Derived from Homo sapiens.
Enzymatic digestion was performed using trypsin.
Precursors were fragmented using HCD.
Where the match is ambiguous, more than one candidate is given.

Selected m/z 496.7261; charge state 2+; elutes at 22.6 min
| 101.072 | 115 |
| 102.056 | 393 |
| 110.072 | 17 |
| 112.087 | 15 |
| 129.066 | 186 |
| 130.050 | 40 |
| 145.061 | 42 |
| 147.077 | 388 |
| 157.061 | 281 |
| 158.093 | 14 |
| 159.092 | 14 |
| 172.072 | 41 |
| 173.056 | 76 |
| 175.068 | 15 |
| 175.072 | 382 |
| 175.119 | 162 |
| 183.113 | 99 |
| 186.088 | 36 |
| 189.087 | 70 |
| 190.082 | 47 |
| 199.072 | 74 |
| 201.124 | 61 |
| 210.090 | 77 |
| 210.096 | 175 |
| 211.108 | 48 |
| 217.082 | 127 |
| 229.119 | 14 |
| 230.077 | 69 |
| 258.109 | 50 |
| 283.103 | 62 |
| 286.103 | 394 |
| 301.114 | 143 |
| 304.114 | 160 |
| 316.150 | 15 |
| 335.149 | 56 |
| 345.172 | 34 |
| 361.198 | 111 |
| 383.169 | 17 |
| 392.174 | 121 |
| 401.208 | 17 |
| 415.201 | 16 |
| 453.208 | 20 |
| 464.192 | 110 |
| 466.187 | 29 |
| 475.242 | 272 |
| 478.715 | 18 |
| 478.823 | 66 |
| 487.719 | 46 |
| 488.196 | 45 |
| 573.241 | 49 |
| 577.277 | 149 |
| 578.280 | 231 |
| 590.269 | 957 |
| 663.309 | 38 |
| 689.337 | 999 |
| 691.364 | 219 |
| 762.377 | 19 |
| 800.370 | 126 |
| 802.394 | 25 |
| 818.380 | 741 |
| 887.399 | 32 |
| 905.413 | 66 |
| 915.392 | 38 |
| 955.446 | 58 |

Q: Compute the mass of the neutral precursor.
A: Applying (m/z − 1.00728) × 2 yields 991.438 Da.

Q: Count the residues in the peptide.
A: 8 residues in total.

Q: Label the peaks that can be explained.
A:
- y1 +R, 175.119
- y2 +W, 361.198
- y3 +N, 475.242
- y4 +D, 590.269
- y5 +V, 689.337
- y5²⁺, 345.172
- y6 +E, 818.380
- y7 +S, 905.413
- y7²⁺, 453.208
- b2 +SS, 175.072
- b3 +E, 304.114
- y1-NH3, 158.093
- y4-NH3, 573.241
- y6-H2O, 800.370
- y7-H2O, 887.399
- b2-H2O, 157.061
- b3-H2O, 286.103
- a2, 147.077
- parent-H2O²⁺, 487.719
- int. SE-CO, 189.087
- int. SE-H2O, 199.072
- int. EV-CO, 201.124
- int. EV-H2O, 211.108
- int. SE, 217.082
- int. EV, 229.119
- int. DN, 230.077
- int. SEV, 316.150
- imm(E), 102.056
- imm(R-NH3), 112.087
- imm(W), 159.092

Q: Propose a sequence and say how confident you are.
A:
* SSEVDNWR (secure, 99%)

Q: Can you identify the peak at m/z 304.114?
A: That peak, m/z 304.114, is b3: the first 3 residues (SSE), charge 1+.